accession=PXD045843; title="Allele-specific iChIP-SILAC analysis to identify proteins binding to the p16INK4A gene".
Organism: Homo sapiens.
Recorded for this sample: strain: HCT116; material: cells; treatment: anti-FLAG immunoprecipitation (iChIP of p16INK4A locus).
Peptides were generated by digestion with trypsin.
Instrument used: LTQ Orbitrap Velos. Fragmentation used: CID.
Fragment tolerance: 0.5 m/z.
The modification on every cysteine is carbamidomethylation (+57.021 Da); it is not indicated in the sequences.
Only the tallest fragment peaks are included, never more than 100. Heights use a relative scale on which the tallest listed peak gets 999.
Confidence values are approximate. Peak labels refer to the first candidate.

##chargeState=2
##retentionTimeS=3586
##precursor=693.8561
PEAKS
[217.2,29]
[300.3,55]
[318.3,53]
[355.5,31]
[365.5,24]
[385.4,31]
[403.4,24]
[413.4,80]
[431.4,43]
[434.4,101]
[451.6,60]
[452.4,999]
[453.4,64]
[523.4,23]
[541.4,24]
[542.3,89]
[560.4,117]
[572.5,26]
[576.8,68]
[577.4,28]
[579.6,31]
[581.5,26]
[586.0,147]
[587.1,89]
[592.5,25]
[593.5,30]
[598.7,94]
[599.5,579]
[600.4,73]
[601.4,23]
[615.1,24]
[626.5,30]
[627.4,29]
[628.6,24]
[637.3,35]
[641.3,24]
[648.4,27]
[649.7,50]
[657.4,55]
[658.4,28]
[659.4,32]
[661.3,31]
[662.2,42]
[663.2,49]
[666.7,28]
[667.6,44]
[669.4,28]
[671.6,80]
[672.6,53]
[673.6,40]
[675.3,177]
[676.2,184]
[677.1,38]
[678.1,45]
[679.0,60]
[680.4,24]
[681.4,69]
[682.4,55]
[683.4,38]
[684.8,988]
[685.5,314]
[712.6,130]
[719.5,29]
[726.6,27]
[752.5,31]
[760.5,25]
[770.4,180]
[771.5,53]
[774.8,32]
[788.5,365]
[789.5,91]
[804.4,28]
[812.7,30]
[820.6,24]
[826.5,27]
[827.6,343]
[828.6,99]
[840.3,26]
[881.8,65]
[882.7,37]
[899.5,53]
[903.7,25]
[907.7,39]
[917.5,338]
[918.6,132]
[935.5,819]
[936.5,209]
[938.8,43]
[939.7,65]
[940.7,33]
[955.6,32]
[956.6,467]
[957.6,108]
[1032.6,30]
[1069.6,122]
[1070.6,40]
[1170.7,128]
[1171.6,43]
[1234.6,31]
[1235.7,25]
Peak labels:
452.4,y(4)
684.8,precursor-H2O^2
935.5,b(8)
599.5,y(5)
956.6,y(8)
788.5,b(7)
827.6,y(7)
917.5,b(8)-H2O
936.5,b(8) isotope
770.4,b(7)-H2O
675.3,b(6)
586.0,y(10)^2
918.6,b(8)-H2O isotope
712.6,y(6)
1170.7,y(10)
1069.6,y(9)
560.4,b(5)
957.6,y(8) isotope
434.4,y(4)-H2O
828.6,y(7) isotope
789.5,b(7) isotope
542.3,b(5)-H2O
413.4,b(4)-H2O
600.4,y(5) isotope
453.4,y(4) isotope
657.4,b(6)-H2O
300.3,b(3)-H2O
318.3,b(3)
771.5,b(7)-H2O isotope
431.4,b(4)
1171.6,y(10) isotope
1070.6,y(9) isotope
1234.6,b(11)
1032.6,b(9)
217.2,b(2)
658.4,b(6)-H2O isotope
581.5,y(5)-H2O
1235.7,b(11) isotope
403.4,a(4)
Best candidate: TDTLEDLFPTTK[Label:13C(6)]
Certainty: near certain
Modifications: a heavy SILAC label on K12 | Elemental formula: C55[13C]6H97N13O23 | Monoisotopic mass: 1385.7022 Da | Share of listed intensity explained: 73% | Backbone bonds with an ion: 9 of 11 | Protein: X-ray repair cross-complementing protein 5 (XRCC5, P13010) | Location: 470-481 | Observed mass: 1385.698 Da | Residues the ladder does not order: T1-D2